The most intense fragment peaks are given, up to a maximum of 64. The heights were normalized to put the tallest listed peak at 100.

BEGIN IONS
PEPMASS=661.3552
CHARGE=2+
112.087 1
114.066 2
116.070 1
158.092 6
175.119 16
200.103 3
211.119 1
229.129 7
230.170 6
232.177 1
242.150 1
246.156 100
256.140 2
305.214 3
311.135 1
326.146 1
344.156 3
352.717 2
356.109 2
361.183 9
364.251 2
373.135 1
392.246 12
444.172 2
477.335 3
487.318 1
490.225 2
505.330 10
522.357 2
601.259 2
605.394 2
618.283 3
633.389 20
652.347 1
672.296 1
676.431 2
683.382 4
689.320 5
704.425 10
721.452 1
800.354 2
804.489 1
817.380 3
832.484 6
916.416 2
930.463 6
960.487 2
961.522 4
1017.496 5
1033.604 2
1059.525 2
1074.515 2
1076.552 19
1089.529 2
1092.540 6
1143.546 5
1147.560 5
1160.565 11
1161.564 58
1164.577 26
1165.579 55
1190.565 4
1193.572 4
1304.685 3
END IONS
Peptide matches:
1) [+304.2071]-SLQAQEDAR	99%
Error: +0.0 ppm | Matched intensity: 56% | Backbone bonds with an ion: 8 of 8 | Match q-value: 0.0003 | Source protein: Mitochondria-eating protein (Spata18, Q0P557) | Location: 174-182 | Observed mass: 1320.696 Da | Residues the ladder does not order: none
Ions assigned:
m/z 112.087: imm. R-NH3
m/z 158.092: y1-NH3
m/z 175.119: y1
m/z 200.103: QA internal
m/z 229.129: y2-NH3
m/z 242.150: LQ internal
m/z 246.156: y2
m/z 305.214: tag ion
m/z 344.156: y3-NH3
m/z 361.183: y3
m/z 364.251: a1
m/z 373.135: QED internal
m/z 392.246: b1
m/z 444.172: AQED internal
m/z 477.335: a2
m/z 487.318: b2-H2O
m/z 490.225: y4
m/z 505.330: b2
m/z 601.259: y5-NH3
m/z 605.394: a3
m/z 618.283: y5
m/z 633.389: b3
m/z 652.347: precursor-H2O++
m/z 672.296: y6-NH3
m/z 676.431: a4
m/z 689.320: y6
m/z 704.425: b4
m/z 800.354: y7-NH3
m/z 804.489: a5
m/z 817.380: y7
m/z 832.484: b5
m/z 930.463: y8
m/z 961.522: b6
m/z 1059.525: b7-NH3
m/z 1076.552: b7

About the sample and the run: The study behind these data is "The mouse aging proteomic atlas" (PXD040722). The sample material stems from Mus musculus. Sample details: strain: C57BL/6J; genotype: wild type; mixed in run: ages 6, 15, 24 and 30 months. The enzyme used for digestion was trypsin. The data come from Orbitrap Fusion Lumos.